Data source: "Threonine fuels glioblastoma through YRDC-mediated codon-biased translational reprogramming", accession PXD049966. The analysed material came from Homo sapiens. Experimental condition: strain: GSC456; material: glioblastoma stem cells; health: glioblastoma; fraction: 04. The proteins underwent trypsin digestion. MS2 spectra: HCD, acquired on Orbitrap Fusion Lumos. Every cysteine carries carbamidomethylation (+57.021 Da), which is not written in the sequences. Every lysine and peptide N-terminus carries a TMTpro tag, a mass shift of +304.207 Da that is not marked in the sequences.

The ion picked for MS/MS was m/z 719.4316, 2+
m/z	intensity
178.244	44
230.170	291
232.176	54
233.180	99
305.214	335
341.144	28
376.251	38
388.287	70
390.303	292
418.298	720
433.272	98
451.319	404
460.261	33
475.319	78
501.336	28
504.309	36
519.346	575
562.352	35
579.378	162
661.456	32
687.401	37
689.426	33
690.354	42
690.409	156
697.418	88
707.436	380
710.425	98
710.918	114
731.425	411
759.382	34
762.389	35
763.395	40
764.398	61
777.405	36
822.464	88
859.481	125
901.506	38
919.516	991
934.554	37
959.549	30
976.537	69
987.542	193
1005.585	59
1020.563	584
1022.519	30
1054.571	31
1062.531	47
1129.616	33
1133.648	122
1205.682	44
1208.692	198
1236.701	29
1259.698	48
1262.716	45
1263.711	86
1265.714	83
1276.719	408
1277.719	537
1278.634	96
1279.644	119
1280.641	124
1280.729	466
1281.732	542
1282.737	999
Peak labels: {"451.32": "y1+", "579.38": "y2+", "707.44": "y3+", "822.46": "y4+", "919.52": "y5+", "460.26": "y5++", "1020.56": "y6+", "418.30": "b1+", "519.35": "b2+", "731.43": "b4+", "859.48": "b5+", "987.54": "b6+", "562.35": "y2-NH3+", "689.43": "y3-H2O+", "690.41": "y3-NH3+", "901.51": "y5-H2O+", "501.34": "b2-H2O+", "390.30": "a1+", "959.55": "a6+", "710.43": "p-H2O++", "710.92": "p-NH3++", "341.14": "internal PDQ", "305.21": "tag ion"}
Possible identities:
1) ITPDQQK: confident, 99%
Mods: only the fixed ones
Formula: C51[13C]14H110N12[15N]4O19
Calculated mass: 1436.8484 Da
Mass error: +0.2 ppm
Bonds covered: 6 of 6
Protein: Ras-related protein Rab-8A (RAB8A, P61006)
Protein positions: 191-197
Taxon: Homo sapiens
Precursor neutral mass: 1436.849 Da
Order not fixed by the main ion series: none